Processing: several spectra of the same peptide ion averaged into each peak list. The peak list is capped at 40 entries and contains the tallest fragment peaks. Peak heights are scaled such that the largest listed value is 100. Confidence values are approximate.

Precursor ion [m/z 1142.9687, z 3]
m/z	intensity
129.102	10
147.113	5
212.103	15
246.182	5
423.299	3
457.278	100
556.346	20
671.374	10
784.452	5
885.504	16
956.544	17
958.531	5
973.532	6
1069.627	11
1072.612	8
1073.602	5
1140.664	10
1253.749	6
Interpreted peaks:
m/z 129.10: a2
m/z 147.11: y1
m/z 212.10: internal-PN
m/z 246.18: y2
m/z 423.30: internal-PIIV
m/z 457.28: y4
m/z 556.35: y5
m/z 671.37: y6
m/z 784.45: y7
m/z 885.50: y8
m/z 956.54: y9
m/z 973.53: b9
m/z 1069.63: y10
m/z 1072.61: b10
m/z 1073.60: b10 isotope
m/z 1140.66: y11
m/z 1253.75: y12
Peptide candidates:
- GVSYN(deam)KPIIVSC(cam)GSGVTAAVVLLALATLDVPNVK, probability 90%
Chemical formula: C154H260N38O47S
Theoretical neutral mass: 3425.8844 Da
Bond coverage: 13 of 33
Order taken from the database: G1-I9, S11-L22, P31-N32

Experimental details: The sample derives from Escherichia coli. Fragmentation | HCD.